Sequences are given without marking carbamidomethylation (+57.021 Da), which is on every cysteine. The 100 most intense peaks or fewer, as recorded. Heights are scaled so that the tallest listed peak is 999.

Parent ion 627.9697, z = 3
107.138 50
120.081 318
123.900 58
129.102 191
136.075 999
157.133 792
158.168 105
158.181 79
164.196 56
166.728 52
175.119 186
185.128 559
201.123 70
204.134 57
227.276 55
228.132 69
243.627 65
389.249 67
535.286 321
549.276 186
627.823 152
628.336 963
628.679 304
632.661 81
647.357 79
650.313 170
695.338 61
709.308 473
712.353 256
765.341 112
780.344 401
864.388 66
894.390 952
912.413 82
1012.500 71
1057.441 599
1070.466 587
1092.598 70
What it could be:
#1 LALDGQNIYNACCTLR (secure)
Chemical formula: C78H128N24O26S2; Share of listed intensity explained: 57%; Cleavages seen: 9 of 15; Organism: Homo sapiens; Measured neutral mass: 1880.887 Da
Ions assigned: y1 at 175.119 | y3 at 389.249 | y4 at 549.276 | y5 at 709.308 | y6 at 780.344 | y7 at 894.390 | y8 at 1057.441 | b2 at 185.128 | b7 at 712.353 | b7-NH3 at 695.338 | a2 at 157.133 | NI internal at 228.132 | imm. Y at 136.075

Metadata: Biological source: Homo sapiens. The sample: strain: HEK293; material: nuclear extract; extract: biotinylated RNA oligonucleotide pull-down. The digestion used trypsin. The spectra were recorded on Q Exactive. Where isotope peaks gave a fragment's charge, it was converted to its singly charged m/z.